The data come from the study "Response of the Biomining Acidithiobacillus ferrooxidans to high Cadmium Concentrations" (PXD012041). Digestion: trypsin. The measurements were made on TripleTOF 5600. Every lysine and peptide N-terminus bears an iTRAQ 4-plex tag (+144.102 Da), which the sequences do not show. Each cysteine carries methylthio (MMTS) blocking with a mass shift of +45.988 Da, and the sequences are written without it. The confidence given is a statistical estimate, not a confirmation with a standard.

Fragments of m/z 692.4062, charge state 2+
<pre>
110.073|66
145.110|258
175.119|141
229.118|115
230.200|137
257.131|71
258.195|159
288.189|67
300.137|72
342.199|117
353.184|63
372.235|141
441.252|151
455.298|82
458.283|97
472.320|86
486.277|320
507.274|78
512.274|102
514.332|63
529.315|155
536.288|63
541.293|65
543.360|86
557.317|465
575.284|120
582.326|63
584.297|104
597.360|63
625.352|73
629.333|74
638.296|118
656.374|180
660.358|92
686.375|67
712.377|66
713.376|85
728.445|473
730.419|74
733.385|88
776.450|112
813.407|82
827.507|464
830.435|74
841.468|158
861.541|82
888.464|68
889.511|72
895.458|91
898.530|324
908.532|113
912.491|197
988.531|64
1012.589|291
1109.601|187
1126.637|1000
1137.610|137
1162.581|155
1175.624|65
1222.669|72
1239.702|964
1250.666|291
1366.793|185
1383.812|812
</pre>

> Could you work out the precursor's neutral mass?
The m/z less the proton mass (1.00728), all multiplied by 2, is 1382.798 Da.

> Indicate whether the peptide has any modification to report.
Negative.

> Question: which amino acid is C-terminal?
The residue is arginine (R).

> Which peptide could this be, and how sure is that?
INNAVGQALLAR
Assignment confidence: near certain
Also possible: n/a

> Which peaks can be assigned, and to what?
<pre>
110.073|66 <?>
145.110|258 <intact tag>
175.119|141 <y(1)>
229.118|115 <?>
230.200|137 <a(1)>
257.131|71 <?>
258.195|159 <b(1)>
288.189|67 <?>
300.137|72 <?>
342.199|117 <?>
353.184|63 <?>
372.235|141 <b(2)>
441.252|151 <?>
455.298|82 <y(4)-NH3>
458.283|97 <a(3)>
472.320|86 <y(4)>
486.277|320 <b(3)>
507.274|78 <?>
512.274|102 <?>
514.332|63 <?>
529.315|155 <?>
536.288|63 <?>
541.293|65 <?>
543.360|86 <y(5)>
557.317|465 <b(4)>
575.284|120 <?>
582.326|63 <?>
584.297|104 <?>
597.360|63 <?>
625.352|73 <?>
629.333|74 <?>
638.296|118 <?>
656.374|180 <b(5)>
660.358|92 <?>
686.375|67 <?>
712.377|66 <?>
713.376|85 <?>
728.445|473 <y(7)>
730.419|74 <?>
733.385|88 <?>
776.450|112 <?>
813.407|82 <?>
827.507|464 <y(8)>
830.435|74 <?>
841.468|158 <b(7)>
861.541|82 <?>
888.464|68 <?>
889.511|72 <?>
895.458|91 <b(8)-NH3>
898.530|324 <y(9)>
908.532|113 <?>
912.491|197 <b(8)>
988.531|64 <?>
1012.589|291 <y(10)>
1109.601|187 <y(11)-NH3>
1126.637|1000 <y(11)>
1137.610|137 <?>
1162.581|155 <?>
1175.624|65 <?>
1222.669|72 <?>
1239.702|964 <?>
1250.666|291 <?>
1366.793|185 <?>
1383.812|812 <precursor>
</pre>